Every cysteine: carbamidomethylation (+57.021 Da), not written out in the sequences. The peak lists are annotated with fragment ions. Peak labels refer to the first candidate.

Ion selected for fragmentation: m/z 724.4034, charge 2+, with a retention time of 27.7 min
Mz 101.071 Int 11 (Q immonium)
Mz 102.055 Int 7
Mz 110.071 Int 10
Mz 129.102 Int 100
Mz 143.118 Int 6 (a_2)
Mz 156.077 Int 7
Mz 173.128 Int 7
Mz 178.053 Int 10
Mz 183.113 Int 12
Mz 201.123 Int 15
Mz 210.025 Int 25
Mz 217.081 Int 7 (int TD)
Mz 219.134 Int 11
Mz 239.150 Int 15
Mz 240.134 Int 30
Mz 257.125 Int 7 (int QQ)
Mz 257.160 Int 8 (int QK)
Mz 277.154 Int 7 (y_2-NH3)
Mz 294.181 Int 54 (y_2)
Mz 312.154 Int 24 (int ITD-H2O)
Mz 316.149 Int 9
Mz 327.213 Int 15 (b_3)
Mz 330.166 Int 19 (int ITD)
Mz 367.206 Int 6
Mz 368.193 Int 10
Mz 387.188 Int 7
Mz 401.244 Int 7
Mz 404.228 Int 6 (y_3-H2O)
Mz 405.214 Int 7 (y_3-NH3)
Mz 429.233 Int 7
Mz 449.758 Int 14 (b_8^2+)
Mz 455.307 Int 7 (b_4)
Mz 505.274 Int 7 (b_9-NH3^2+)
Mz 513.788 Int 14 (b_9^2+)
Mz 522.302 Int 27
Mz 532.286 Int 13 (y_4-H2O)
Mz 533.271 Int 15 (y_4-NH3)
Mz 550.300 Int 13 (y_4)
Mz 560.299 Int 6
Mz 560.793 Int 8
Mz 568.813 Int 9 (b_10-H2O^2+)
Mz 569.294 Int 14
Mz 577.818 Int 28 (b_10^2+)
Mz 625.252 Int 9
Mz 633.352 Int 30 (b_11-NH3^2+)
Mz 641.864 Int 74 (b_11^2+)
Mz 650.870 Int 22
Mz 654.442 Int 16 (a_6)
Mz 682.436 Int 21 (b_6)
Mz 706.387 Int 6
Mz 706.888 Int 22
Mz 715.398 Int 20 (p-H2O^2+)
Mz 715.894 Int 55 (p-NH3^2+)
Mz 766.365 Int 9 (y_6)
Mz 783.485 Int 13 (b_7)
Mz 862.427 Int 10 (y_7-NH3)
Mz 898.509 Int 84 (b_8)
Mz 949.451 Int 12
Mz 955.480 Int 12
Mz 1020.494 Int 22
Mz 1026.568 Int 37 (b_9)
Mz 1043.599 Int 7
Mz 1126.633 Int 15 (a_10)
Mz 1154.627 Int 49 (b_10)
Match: GLRKNITDQQKF
Match confidence: very high, 99%
Molecular formula: C63H106N20O19
Calculated mass: 1446.7943 Da
Precursor mass error: -1.4 ppm
Explained intensity: 61%
Species: Homo sapiens
Observed mass: 1446.792 Da
Residues the ladder does not order: G1-R3, N5-I6

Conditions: The sample is from Homo sapiens. Experimental condition: material: prefrontal cortex, sarkosyl-insoluble filament extract; clinical group: FTLD-TDP type C; extract: sarkosyl-insoluble, chymotrypsin digest; fraction: 1. Proteolytic enzyme: chymotrypsin. Run on Q Exactive Plus, fragmented with HCD.